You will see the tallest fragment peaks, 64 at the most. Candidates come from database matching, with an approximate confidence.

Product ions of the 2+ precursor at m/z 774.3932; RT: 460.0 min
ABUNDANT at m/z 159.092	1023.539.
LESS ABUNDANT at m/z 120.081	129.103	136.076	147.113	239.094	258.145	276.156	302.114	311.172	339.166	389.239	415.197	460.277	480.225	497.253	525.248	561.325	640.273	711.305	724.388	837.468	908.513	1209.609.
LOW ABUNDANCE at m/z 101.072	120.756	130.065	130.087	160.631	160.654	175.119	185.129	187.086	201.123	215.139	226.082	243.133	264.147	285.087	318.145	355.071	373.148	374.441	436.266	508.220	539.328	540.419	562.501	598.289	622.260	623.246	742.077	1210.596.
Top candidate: [Gln->pyro-Glu]-QNLWDALYTALEK (99%)
PTMs: cyclisation to pyroglutamate on the N-terminus
Molecular formula: C72H106N16O22
Monoisotopic mass: 1546.7668 Da
Precursor mass error: +3.3 ppm
Intensity explained: 83%
Organism: Homo sapiens
Order not fixed by the main ion series: Q1-N2
What each peak is: 101.07 (imm. Q), 129.10 (y1-H2O), 130.09 (y1-NH3), 136.08 (imm. Y), 147.11 (y1), 159.09 (imm. W), 185.13 (int AL), 215.14 (int LE-CO), 226.08 (b2), 243.13 (int LE), 258.15 (y2-H2O), 276.16 (y2), 302.11 (int WD), 311.17 (a3), 339.17 (b3), 373.15 (int WDA), 389.24 (y3), 415.20 (int LWD), 460.28 (y4), 497.25 (a4), 508.22 (b4-NH3), 525.25 (b4), 561.33 (y5), 622.26 (b5-H2O), 623.25 (b5-NH3), 640.27 (b5), 711.31 (b6), 724.39 (y6), 837.47 (y7), 908.51 (y8), 1023.54 (y9), 1209.61 (y10)

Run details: The biological source of the sample is Homo sapiens. Conditions of this sample: material: ejaculated spermatozoa. Cleaved with trypsin. Fragmentation used: HCD.